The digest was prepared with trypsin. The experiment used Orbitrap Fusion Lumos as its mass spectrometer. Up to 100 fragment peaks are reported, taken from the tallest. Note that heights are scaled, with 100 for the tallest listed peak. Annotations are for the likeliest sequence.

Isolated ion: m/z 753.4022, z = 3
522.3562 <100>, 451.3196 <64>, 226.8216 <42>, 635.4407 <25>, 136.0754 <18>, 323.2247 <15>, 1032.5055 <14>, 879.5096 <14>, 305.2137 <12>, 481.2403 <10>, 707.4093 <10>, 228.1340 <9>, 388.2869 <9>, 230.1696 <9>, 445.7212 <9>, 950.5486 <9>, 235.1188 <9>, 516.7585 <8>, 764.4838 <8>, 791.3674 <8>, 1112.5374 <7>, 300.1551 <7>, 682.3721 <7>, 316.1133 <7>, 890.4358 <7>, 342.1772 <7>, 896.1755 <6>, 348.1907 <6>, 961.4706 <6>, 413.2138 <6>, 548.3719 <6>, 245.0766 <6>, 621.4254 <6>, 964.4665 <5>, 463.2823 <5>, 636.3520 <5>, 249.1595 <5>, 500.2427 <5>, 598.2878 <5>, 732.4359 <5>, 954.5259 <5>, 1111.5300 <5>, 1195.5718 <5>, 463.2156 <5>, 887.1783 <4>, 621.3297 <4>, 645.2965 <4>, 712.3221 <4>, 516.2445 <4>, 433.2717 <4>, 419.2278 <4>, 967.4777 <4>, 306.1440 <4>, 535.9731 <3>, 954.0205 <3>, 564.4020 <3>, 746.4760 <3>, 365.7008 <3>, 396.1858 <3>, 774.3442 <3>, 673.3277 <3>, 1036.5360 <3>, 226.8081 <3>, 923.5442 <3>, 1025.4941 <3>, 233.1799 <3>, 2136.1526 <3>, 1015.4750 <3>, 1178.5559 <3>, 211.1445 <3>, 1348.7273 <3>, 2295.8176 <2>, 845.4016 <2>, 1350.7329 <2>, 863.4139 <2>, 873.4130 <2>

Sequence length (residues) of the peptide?
The peptide is 18 residues long.

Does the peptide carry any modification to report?
Yes (a TMTpro tag on K18).

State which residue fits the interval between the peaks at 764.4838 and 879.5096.
The difference is 115.0258, which corresponds to aspartate (D), residue mass 115.0269.

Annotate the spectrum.
451.3196 is y1 | 522.3562 is y2 | 635.4407 is y3 | 764.4838 is y4 | 879.5096 is y5 | 950.5486 is y6 | 228.1340 is b2 | 342.1772 is b3 | 413.2138 is b4 | 500.2427 is b5 | 791.3674 is b7 | 890.4358 is b8 | 961.4706 is b9 | 1032.5055 is b10 | 1195.5718 is b11 | 746.4760 is y4-H2O | 396.1858 is b4-NH3 | 645.2965 is b6-H2O | 774.3442 is b7-NH3 | 873.4130 is b8-NH3 | 1015.4750 is b10-NH3 | 1178.5559 is b11-NH3 | 245.0766 is internal-DE | 300.1551 is internal-LAD | 306.1440 is internal-AAY | 316.1133 is internal-ADE | 348.1907 is internal-AYL | 419.2278 is internal-AAYL | 463.2156 is internal-YLAD | 136.0754 is immonium Y | 305.2137 is tag ion

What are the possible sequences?
- VQNASYQVAAYLADEIAK(tmtpro): confident

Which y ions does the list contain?
y1, y2, y3, y4, y5 and y6.

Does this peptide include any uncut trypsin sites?
No missed sites.

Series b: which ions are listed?
b2, b3, b4, b5, b7, b8, b9, b10 and b11.

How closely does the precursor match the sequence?
m/z calculated: 753.4044. Resulting error: -3.0 ppm.